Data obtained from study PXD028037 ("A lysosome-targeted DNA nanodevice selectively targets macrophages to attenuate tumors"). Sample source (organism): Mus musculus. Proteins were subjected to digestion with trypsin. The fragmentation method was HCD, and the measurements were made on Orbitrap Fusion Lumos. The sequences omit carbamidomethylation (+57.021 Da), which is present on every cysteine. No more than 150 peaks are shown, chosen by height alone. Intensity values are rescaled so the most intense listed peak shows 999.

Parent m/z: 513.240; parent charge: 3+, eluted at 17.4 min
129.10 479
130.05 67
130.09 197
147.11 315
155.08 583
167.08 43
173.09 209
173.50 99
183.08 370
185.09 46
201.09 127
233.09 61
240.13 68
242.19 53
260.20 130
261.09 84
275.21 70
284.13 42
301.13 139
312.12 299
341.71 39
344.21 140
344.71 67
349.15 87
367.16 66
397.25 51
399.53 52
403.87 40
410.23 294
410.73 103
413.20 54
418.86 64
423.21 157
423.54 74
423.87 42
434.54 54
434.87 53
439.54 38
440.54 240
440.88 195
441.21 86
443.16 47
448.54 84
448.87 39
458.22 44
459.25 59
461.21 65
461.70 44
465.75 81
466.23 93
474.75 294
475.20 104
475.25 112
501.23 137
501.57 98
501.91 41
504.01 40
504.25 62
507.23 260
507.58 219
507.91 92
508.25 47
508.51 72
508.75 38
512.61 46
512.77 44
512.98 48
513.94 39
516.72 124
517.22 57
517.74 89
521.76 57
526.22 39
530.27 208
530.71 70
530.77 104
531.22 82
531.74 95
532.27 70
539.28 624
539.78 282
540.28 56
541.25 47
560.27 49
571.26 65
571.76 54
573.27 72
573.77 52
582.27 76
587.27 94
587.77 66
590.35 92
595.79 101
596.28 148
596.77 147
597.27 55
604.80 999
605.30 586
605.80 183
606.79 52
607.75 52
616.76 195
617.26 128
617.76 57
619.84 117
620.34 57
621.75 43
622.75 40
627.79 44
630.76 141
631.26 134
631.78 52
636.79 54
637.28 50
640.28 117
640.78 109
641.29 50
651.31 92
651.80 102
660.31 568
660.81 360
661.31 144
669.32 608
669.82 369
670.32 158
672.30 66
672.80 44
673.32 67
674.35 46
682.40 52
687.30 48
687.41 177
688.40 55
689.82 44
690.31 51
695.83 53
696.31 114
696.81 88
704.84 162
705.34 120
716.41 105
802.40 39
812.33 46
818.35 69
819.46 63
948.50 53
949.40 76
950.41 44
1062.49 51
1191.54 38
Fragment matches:
- y(1), 147.11
- y(2), 260.20
- y(3), 397.25
- y(5), 682.40
- y(5)^2, 341.71
- y(6), 819.46
- y(6)^2, 410.23
- y(7), 948.50
- y(7)^2, 474.75
- y(8)^2, 539.28
- y(9)^2, 604.80
- y(10)^2, 669.32
- y(11)^2, 704.84
- b(2), 201.09
- b(11)^2, 696.31
- y(1)-H2O, 129.10
- y(1)-NH3, 130.09
- y(2)-H2O, 242.19
- y(7)-H2O^2, 465.75
- y(8)-H2O^2, 530.27
- y(9)-NH3, 1191.54
- y(9)-H2O^2, 595.79
- y(9)-NH3^2, 596.28
- y(10)-H2O^2, 660.31
- y(11)-H2O^2, 695.83
- b(2)-H2O, 183.08
- b(3)-H2O, 312.12
- b(4)-H2O, 443.16
- b(10)-H2O^2, 630.76
- b(11)-H2O^2, 687.30
- a(2), 173.09
- parent-H2O^3, 507.23
- int EM-CO, 233.09
- int EM, 261.09
- int HREH, 560.27
- y(6)^2 iso1, 410.73
- y(7)^2 iso1, 475.25
- y(8)-H2O^2 iso1, 530.77
- y(8)^2 iso1, 539.78
- y(8)^2 iso2, 540.28
- y(9)-NH3^2 iso1, 596.77
- y(9)-NH3^2 iso2, 597.27
- y(9)^2 iso1, 605.30
- y(9)^2 iso2, 605.80
- b(10)-H2O^2 iso1, 631.26
- y(10)-H2O^2 iso1, 660.81
- y(10)-H2O^2 iso2, 661.31
- y(10)^2 iso1, 669.82
- y(10)^2 iso2, 670.32
- b(11)^2 iso1, 696.81
- y(11)^2 iso1, 705.34
Best candidate: EAEMEEHREHIK
Estimated confidence: 0.99
Elemental formula: C63H100N20O23S; Explained intensity: 57%; Backbone bonds with an ion: 10 of 11; From protein: Eukaryotic translation initiation factor 4 gamma 1 (Eif4g1, Q6NZJ6); Protein's organism: Mus musculus; Order not shown by the fragments: R8-E9